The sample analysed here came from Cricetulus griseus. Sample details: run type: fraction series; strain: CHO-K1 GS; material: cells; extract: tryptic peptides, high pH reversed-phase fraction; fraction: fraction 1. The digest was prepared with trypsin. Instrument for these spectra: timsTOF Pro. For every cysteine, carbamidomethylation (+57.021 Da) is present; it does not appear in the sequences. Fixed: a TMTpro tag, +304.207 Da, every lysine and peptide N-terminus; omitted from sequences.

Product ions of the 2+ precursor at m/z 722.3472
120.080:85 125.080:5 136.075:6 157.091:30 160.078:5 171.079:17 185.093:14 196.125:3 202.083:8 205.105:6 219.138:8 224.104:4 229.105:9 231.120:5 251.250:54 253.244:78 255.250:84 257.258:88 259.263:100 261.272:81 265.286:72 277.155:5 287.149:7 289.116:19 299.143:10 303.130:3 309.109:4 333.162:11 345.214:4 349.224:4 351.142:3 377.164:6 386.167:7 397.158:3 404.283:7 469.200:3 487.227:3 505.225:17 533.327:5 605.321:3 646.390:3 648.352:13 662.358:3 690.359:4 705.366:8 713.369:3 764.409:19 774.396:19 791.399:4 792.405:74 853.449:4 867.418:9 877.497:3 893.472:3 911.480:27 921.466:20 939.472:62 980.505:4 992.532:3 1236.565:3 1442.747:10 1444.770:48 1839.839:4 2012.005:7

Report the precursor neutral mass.
First m/z − 1.00728, then × 2: 1442.680 Da.

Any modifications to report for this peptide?
Nope.

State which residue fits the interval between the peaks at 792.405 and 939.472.
Here the gap is 147.067, a match for phenylalanine (F) with its residue mass of 147.068.

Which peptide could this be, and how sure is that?
VEDGSFPSGGST
Reliability: confident

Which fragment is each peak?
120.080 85 immonium F
125.080 5 ?
136.075 6 ?
157.091 30 ?
160.078 5 ?
171.079 17 ?
185.093 14 ?
196.125 3 ?
202.083 8 internal SGG
205.105 6 ?
219.138 8 ?
224.104 4 ?
229.105 9 ?
231.120 5 ?
251.250 54 ?
253.244 78 ?
255.250 84 ?
257.258 88 ?
259.263 100 ?
261.272 81 ?
265.286 72 ?
277.155 5 ?
287.149 7 ?
289.116 19 internal SGGS
299.143 10 ?
303.130 3 y4-H2O
309.109 4 ?
333.162 11 ?
345.214 4 ?
349.224 4 ?
351.142 3 ?
377.164 6 ?
386.167 7 internal PSGGS
397.158 3 ?
404.283 7 b1
469.200 3 ?
487.227 3 ?
505.225 17 y6
533.327 5 b2
605.321 3 ?
646.390 3 ?
648.352 13 b3
662.358 3 ?
690.359 4 ?
705.366 8 ?
713.369 3 ?
764.409 19 a5
774.396 19 b5-H2O
791.399 4 ?
792.405 74 b5
853.449 4 ?
867.418 9 ?
877.497 3 ?
893.472 3 ?
911.480 27 a6
921.466 20 b6-H2O
939.472 62 b6
980.505 4 ?
992.532 3 ?
1236.565 3 ?
1442.747 10 ?
1444.770 48 ?
1839.839 4 ?
2012.005 7 ?

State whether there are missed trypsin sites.
It has none.

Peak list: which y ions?
y6.